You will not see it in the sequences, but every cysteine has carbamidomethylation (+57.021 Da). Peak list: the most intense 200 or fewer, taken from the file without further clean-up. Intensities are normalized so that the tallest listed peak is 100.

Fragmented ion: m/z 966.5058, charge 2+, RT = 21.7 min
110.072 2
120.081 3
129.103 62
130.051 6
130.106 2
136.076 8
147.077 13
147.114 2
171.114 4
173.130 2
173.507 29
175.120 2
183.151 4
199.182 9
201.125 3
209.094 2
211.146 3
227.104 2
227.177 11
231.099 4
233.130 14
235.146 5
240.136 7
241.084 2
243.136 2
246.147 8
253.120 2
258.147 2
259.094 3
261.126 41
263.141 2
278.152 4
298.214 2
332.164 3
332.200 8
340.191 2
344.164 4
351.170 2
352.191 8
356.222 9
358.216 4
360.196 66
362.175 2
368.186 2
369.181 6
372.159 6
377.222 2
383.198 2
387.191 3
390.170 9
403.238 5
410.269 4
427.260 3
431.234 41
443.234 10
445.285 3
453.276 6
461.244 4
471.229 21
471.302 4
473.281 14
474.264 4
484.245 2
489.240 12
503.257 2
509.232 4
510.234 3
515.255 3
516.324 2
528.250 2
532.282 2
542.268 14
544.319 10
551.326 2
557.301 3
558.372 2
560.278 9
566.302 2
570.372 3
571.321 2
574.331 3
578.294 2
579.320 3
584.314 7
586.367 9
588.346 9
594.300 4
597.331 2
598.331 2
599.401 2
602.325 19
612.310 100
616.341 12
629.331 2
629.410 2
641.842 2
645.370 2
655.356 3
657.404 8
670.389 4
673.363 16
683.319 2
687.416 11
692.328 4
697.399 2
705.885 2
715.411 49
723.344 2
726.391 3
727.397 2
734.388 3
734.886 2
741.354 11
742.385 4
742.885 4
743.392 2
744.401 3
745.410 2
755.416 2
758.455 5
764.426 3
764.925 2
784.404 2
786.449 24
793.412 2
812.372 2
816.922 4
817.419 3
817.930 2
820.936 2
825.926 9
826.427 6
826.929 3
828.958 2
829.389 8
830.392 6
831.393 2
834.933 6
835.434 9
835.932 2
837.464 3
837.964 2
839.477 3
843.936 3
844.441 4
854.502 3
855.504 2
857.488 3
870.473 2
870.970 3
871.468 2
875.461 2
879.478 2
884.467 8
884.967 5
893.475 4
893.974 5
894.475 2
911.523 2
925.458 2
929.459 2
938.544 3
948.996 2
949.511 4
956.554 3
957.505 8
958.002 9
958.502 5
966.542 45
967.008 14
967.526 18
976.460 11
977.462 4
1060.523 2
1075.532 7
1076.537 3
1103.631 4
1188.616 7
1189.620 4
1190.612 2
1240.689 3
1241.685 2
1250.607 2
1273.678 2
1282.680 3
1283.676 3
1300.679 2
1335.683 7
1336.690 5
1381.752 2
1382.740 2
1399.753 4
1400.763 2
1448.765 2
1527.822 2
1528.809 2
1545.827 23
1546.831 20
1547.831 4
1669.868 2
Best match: EEKPLFLVFHGGSGSTVQ
How sure: high, 99%
Molecular formula: C88H134N22O27
Monoisotopic mass: 1930.9789 Da
Mass error: +9.4 ppm
Intensity explained: 22%
Cleavages seen: 12 of 17
Source protein: Fructose-bisphosphate aldolase (FBA1, P14540)
Species: Saccharomyces cerevisiae
Measured neutral mass: 1930.997 Da
Termini: one end was not made by the enzyme
Peak assignments: 147.077 [y1] | 246.147 [y2] | 692.328 [y8] | 829.389 [y9] | 976.460 [y10] | 1075.532 [y11] | 1188.616 [y12] | 1335.683 [y13] | 1448.765 [y14] | 1545.827 [y15] | 837.464 [y16++] | 259.094 [b2] | 387.191 [b3] | 484.245 [b4] | 597.331 [b5] | 744.401 [b6] | 857.488 [b7] | 956.554 [b8] | 1103.631 [b9] | 1240.689 [b10] | 793.412 [b15++] | 843.936 [b16++] | 893.475 [b17++] | 130.051 [y1-NH3] | 560.278 [y6-H2O] | 1527.822 [y15-H2O] | 828.958 [y16-NH3++] | 241.084 [b2-H2O] | 369.181 [b3-H2O] | 579.320 [b5-H2O] | 726.391 [b6-H2O] | 839.477 [b7-H2O] | 938.544 [b8-H2O] | 784.404 [b15-H2O++] | 834.933 [b16-H2O++] | 884.467 [b17-H2O++] | 231.099 [a2] | 957.505 [precursor-H2O++] | 110.072 [immonium H] | 120.081 [immonium F] | 727.397 [b6-H2O 13C] | 745.410 [b6 13C] | 830.392 [y9 13C] | 831.393 [y9 13C2] | 835.434 [b16-H2O++ 13C] | 835.932 [b16-H2O++ 13C2] | 837.964 [y16++ 13C] | 844.441 [b16++ 13C] | 884.967 [b17-H2O++ 13C] | 893.974 [b17++ 13C] | 894.475 [b17++ 13C2] | 958.002 [precursor-H2O++ 13C] | 958.502 [precursor-H2O++ 13C2] | 977.462 [y10 13C] | 1076.537 [y11 13C] | 1189.620 [y12 13C] | 1241.685 [b10 13C] | 1336.690 [y13 13C] | 1546.831 [y15 13C] | 1547.831 [y15 13C2]

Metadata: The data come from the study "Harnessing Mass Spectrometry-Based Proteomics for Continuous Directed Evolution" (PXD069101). The sample was taken from Saccharomyces cerevisiae. Sample details: method: nano C18 LC, Orbitrap Fusion DDA, label-free. Digest: trypsin. Fragmentation method: HCD.